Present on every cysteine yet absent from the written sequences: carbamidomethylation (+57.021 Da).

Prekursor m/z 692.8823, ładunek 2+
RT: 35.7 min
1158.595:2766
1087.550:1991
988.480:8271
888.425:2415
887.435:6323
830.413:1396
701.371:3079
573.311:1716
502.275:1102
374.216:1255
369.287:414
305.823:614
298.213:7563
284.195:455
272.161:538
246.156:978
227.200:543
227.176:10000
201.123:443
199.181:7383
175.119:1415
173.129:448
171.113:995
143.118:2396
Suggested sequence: LLAVTGEQAQQAR
Reliability: near certain, 99%
Mods: none; Elemental formula: C58H101N19O20; Precursor mass error: +2.2 ppm; Bond coverage: 11 of 12; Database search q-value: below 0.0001; Precursor neutral mass: 1383.750 Da; Residues the ladder does not order: none
Interpreted peaks:
mz,ion
227.176,b2
988.480,y9
298.213,b3
199.181,a2
887.435,y8
701.371,y6
1158.595,y11
143.118,AV-CO internal
1087.550,y10
573.311,y5
175.119,y1
830.413,y7
374.216,y3
502.275,y4
171.113,AV internal
246.156,y2
272.161,AVT internal
284.195,LAV internal
173.129,VT-CO internal
201.123,VT internal

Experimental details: enzyme=trypsin. Spectrometer: Q Exactive.